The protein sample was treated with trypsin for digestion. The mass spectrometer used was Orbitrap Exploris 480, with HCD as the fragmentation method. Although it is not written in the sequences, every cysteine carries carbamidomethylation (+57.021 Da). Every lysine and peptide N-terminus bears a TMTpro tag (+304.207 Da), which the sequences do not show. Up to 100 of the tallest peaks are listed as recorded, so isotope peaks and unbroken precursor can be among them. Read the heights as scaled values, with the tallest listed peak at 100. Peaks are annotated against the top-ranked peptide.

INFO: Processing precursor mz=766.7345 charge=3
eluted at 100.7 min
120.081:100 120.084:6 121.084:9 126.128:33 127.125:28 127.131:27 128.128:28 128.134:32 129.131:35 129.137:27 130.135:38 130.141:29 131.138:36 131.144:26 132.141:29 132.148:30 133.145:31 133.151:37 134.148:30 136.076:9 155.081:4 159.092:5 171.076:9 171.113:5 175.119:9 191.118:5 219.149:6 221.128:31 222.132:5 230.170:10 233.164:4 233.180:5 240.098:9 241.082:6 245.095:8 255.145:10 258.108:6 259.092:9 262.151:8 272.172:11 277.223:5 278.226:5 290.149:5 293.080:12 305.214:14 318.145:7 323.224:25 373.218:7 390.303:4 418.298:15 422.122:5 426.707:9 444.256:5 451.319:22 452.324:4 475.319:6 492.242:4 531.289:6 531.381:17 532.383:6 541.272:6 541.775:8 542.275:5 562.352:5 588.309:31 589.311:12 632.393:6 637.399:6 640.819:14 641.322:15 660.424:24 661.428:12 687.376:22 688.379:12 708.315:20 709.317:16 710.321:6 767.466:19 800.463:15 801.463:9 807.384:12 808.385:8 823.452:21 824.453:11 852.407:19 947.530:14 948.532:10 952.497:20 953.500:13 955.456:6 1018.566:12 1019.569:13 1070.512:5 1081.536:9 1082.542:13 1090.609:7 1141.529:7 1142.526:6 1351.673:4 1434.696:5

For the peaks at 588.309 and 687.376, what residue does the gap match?
With a residue mass of 99.068, valine (V) matches the gap of 99.067.

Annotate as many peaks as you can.
175.119 y1
272.172 y2
373.218 y3
444.256 y4
531.289 y5
588.309 y6
687.376 y7
800.463 y8
947.530 y9
1018.566 y10
418.298 b1
531.381 b2
660.424 b3
823.452 b4
952.497 b5
1081.536 b6
1351.673 b9
255.145 y2-NH3
390.303 a1
240.098 EQ-H2O internal
241.082 EE-H2O internal
258.108 EQ internal
259.092 EE internal
290.149 AAF internal
293.080 EM[Dioxidation] internal
422.122 EM[Dioxidation]E internal
120.081 imm(F)
305.214 intact tag
126.128 tag reporter
127.125 tag reporter
127.131 tag reporter
128.128 tag reporter
128.134 tag reporter
129.131 tag reporter
129.137 tag reporter
130.135 tag reporter
130.141 tag reporter
131.138 tag reporter
131.144 tag reporter
132.141 tag reporter
132.148 tag reporter
133.145 tag reporter
133.151 tag reporter
134.148 tag reporter
121.084 imm(F) M+1
532.383 b2 M+1
589.311 y6 M+1
661.428 b3 M+1
688.379 y7 M+1
801.463 y8 M+1
824.453 b4 M+1
948.532 y9 M+1
953.500 b5 M+1
1019.569 y10 M+1

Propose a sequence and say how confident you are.
LLEM[Dioxidation]EEQAAFLVGSATPR
Chance of being right: 0.90

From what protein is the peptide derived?
Amine oxidase [copper-containing] 3 (AOC3, Q16853), residues 568 to 585.

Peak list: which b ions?
b1, b2, b3, b4, b5, b6 and b9.

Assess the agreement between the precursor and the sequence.
From the calculated m/z, 766.7372, an error of -3.5 ppm follows.